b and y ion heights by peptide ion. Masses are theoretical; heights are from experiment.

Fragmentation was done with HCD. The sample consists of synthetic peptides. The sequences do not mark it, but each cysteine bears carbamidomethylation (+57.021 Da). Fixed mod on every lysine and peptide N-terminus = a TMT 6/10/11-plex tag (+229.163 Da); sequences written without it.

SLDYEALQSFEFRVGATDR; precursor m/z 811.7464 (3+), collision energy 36
175.119 (1.000) <y1>
317.202 (0.194) <b1>
430.286 (0.097) <b2>
461.249 (0.323) <y8(2+)>
519.252 (0.161) <y5>
545.313 (0.645) <b3>
618.321 (0.194) <y6>
642.820 (0.065) <y11(2+)>
708.377 (0.226) <b4>
763.392 (0.032) <y13(2+)>
798.910 (0.226) <y14(2+)>
837.419 (0.516) <b5>
863.431 (0.065) <y15(2+)>
908.456 (0.709) <b6>
944.963 (0.516) <y16(2+)>
1002.477 (0.129) <y17(2+)>
1021.540 (0.258) <b7>
1050.533 (0.032) <y9>
1059.019 (0.097) <y18(2+)>
1130.060 (0.548) <b18(2+)>
1149.599 (0.097) <b8>
1236.631 (0.032) <b9>
1512.742 (0.032) <b11>

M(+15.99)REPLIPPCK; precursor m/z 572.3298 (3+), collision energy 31
268.657 (0.010) <y2(2+)>
317.183 (0.170) <y3(2+)>
331.678 (0.050) <b3(2+)>
365.710 (1.000) <y4(2+)>
376.276 (0.050) <y1>
436.747 (0.120) <b5(2+)>
493.289 (0.300) <b6(2+)>
536.306 (0.070) <y2>
541.815 (0.070) <b7(2+)>
633.359 (0.280) <y3>
669.892 (0.030) <y9(2+)>
730.412 (0.530) <y4>
843.496 (0.020) <y5>
872.486 (0.040) <b5>
985.570 (0.200) <b6>
1053.633 (0.030) <y7>

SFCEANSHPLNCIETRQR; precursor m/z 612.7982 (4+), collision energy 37
175.119 (0.090) <y1>
280.667 (0.134) <y4(2+)>
303.178 (0.045) <y2>
317.202 (0.045) <b1>
429.559 (0.030) <y10(3+)>
464.271 (0.134) <b2>
475.246 (0.030) <y11(3+)>
538.767 (0.045) <y8(2+)>
560.326 (0.030) <y4>
581.761 (0.015) <b8(2+)>
595.309 (0.075) <y9(2+)>
624.301 (0.119) <b3>
643.835 (1.000) <y10(2+)>
689.369 (0.015) <y5>
712.365 (0.045) <y11(2+)>
753.344 (0.209) <b4>
755.881 (0.045) <y12(2+)>
812.902 (0.030) <y13(2+)>
824.381 (0.149) <b5>
848.421 (0.030) <y14(2+)>
938.424 (0.104) <b6>
1025.456 (0.119) <b7>

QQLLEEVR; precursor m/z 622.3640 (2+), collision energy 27
175.119 (0.290) <y1>
274.187 (1.000) <y2>
358.229 (0.140) <b1>
403.230 (0.130) <y3>
486.287 (0.080) <b2>
532.273 (0.020) <y4>
599.371 (0.100) <b3>
645.357 (0.040) <y5>
712.456 (0.090) <b4>
758.441 (0.040) <y6>
841.498 (0.130) <b5>
886.499 (0.050) <y7>
970.541 (0.380) <b6>
1069.609 (0.050) <b7>

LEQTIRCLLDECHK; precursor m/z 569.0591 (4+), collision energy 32
257.171 (0.385) <y2(2+)>
337.186 (0.410) <y3(2+)>
343.254 (0.051) <b1>
376.276 (0.551) <y1>
401.708 (0.295) <y4(2+)>
459.221 (0.038) <y5(2+)>
472.297 (0.064) <b2>
485.798 (0.038) <b6(2+)>
513.335 (0.410) <y2>
515.763 (0.013) <y6(2+)>
524.944 (0.026) <y10(3+)>
565.813 (0.077) <b7(2+)>
572.305 (0.026) <y7(2+)>
600.355 (0.038) <b3>
601.313 (0.038) <y12(3+)>
622.355 (0.128) <b8(2+)>
633.320 (0.077) <b13(3+)>
644.327 (0.038) <y13(3+)>
652.320 (0.026) <y8(2+)>
673.365 (0.064) <y3>
678.897 (0.167) <b9(2+)>
701.403 (0.051) <b4>
736.411 (1.000) <b10(2+)>
800.932 (0.769) <b11(2+)>
880.947 (0.385) <b12(2+)>
917.435 (0.026) <y5>
965.987 (0.013) <y13(2+)>

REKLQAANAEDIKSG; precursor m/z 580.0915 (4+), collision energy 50
163.071 (0.290) <y2>
193.639 (0.040) <b1(2+)>
258.161 (0.040) <b2(2+)>
291.529 (0.030) <b3(3+)>
329.223 (0.040) <b4(3+)>
371.910 (0.440) <b5(3+)>
395.589 (0.220) <b6(3+)>
419.268 (0.260) <b7(3+)>
436.790 (0.100) <b3(2+)>
457.282 (0.530) <b8(3+)>
480.961 (0.030) <b9(3+)>
493.332 (0.270) <b4(2+)>
515.314 (0.120) <b2>
520.329 (1.000) <y3>
523.975 (0.020) <b10(3+)>
557.361 (0.860) <b5(2+)>
592.879 (0.500) <b6(2+)>
628.398 (0.280) <b7(2+)>
633.413 (0.230) <y4>
685.419 (0.660) <b8(2+)>
720.938 (0.070) <b9(2+)>
748.440 (0.180) <y5>
785.459 (0.040) <b10(2+)>
842.973 (0.060) <b11(2+)>
877.483 (0.030) <y6>